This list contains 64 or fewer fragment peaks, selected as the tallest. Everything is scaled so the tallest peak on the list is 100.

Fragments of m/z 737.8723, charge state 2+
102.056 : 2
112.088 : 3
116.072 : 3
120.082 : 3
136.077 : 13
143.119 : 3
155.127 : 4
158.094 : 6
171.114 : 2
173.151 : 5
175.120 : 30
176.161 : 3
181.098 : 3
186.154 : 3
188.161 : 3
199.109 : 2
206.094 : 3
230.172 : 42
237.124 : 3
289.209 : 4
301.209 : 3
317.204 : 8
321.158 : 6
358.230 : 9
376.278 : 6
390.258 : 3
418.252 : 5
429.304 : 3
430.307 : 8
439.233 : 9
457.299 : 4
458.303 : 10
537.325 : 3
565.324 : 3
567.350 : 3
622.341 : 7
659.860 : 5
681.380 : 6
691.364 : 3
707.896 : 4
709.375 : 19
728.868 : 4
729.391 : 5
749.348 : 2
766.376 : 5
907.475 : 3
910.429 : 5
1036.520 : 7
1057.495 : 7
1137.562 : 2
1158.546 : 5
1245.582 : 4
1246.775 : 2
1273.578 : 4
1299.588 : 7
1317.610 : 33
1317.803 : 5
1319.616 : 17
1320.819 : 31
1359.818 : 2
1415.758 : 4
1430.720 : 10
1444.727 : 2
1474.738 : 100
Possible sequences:
- [+229.1629]-STFGSPTETYR, firm, 99%
Calculated monoisotopic mass: 1473.7303 Da
Cleavages seen: 9 of 10
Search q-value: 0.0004
Residues the ladder does not order: P6-T7
Assignments: 175.12: y1 | 439.23: y3 | 766.38: y6 | 910.43: y8 | 1057.50: y9 | 1158.55: y10 | 317.20: b1 | 418.25: b2 | 565.32: b3 | 622.34: b4 | 709.38: b5 | 907.48: b7 | 1036.52: b8 | 1137.56: b9 | 158.09: y1-NH3 | 321.16: y2-NH3 | 749.35: y6-NH3 | 691.36: b5-H2O | 289.21: a1 | 390.26: a2 | 537.33: a3 | 681.38: a5 | 728.87: precursor-H2O++ | 1474.74: precursor | 102.06: immonium E | 112.09: immonium R-NH3 | 120.08: immonium F | 136.08: immonium Y | 230.17: tag ion

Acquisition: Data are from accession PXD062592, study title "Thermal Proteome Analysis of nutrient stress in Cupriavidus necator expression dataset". Species of origin: Cupriavidus necator H16. Sample conditions: strain: H16; material: cells. Enzyme used for proteolysis: trypsin. Instrument used: Q Exactive. Note that fragments of known charge are reported as if singly charged.